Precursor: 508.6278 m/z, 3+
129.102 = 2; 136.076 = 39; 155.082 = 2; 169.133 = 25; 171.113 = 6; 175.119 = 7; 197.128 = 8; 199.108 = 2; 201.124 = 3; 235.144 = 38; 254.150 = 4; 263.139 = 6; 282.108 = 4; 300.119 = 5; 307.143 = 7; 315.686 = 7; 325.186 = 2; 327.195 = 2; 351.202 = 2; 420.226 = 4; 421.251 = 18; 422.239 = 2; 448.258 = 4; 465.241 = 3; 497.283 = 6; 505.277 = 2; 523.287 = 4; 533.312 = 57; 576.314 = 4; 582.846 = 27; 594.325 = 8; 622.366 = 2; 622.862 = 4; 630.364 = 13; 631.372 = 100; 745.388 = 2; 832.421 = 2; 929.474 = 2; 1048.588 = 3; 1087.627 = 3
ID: YVPVGLLERPPQR [99%]
Chemical formula: C70H114N20O18
Backbone bonds with an ion: 7 of 12
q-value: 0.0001
Source protein: tRNA-dihydrouridine(47) synthase [NAD(P)(+)]-like (Dus3l, Q91XI1)
Species: Mus musculus
Measured neutral mass: 1522.862 Da
Explained peaks:
m/z 175.119: y1 +R
m/z 497.283: y4 +PPQ
m/z 327.195: y5++ +R
m/z 448.258: y7++ +LE
m/z 533.312: y9++ +GL
m/z 582.846: y10++ +V
m/z 631.372: y11++ +P
m/z 421.251: y11+++
m/z 263.139: b2 +YV
m/z 1048.588: y9-NH3
m/z 622.366: y11-H2O++
m/z 622.862: y11-NH3++
m/z 235.144: a2
m/z 169.133: internal VP-CO
m/z 171.113: internal GL
m/z 197.128: internal VP
m/z 254.150: internal PVG
m/z 136.076: immonium Y

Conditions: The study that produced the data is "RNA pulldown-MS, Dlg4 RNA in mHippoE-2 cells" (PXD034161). Sample origin: Mus musculus. Sample details: strain: mHippoE-2; material: hippocampal cell line lysate; extract: RNA pulldown, streptavidin-agarose, biotin elution. Digestion: trypsin. The instrument in this experiment was Q Exactive HF.